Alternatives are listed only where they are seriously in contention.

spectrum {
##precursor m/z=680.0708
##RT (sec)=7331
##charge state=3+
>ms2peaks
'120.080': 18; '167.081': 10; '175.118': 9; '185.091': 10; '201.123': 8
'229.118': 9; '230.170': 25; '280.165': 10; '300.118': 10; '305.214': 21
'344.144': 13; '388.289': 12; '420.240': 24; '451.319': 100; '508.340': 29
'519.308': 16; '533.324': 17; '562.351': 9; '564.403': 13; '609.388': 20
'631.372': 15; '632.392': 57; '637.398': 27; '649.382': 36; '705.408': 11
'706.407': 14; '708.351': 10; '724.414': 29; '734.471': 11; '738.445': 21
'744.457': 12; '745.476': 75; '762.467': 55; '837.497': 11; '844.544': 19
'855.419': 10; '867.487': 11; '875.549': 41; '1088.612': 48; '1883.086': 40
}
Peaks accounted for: y1+ at 451.319, y2+ at 508.340, y3+ at 609.388, y4+ at 724.414, y5+ at 837.497, b1+ at 420.240, b2+ at 519.308, b3+ at 632.392, b4+ at 745.476, b5+ at 844.544, b7+ at 1088.612, y4-H2O+ at 706.407, internal-VE-CO at 201.123, internal-VE at 229.118, internal-VED at 344.144, cleaved tag at 305.214
Peptide matches:
1. (tmtpro)-N(deam)VLIVEDIIDTGK(tmtpro) - confident, 99%
Modifications: a TMTpro tag on the N-terminus, deamidation on N1 and a TMTpro tag on K13 | Elemental formula: C79[13C]14H158N16[15N]4O29 | Calculated mass: 2037.1855 Da | Intensity explained: 53% | Bonds covered: 11 of 12 | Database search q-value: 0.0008 | Species: Mus musculus

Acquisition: In terms of species, the sample is from Mus musculus. Sample details: material: chondrocytes; extract: total protein (unenriched); fraction: 11. Cleaved with trypsin. Tandem mass spectra were obtained on Orbitrap Fusion Lumos.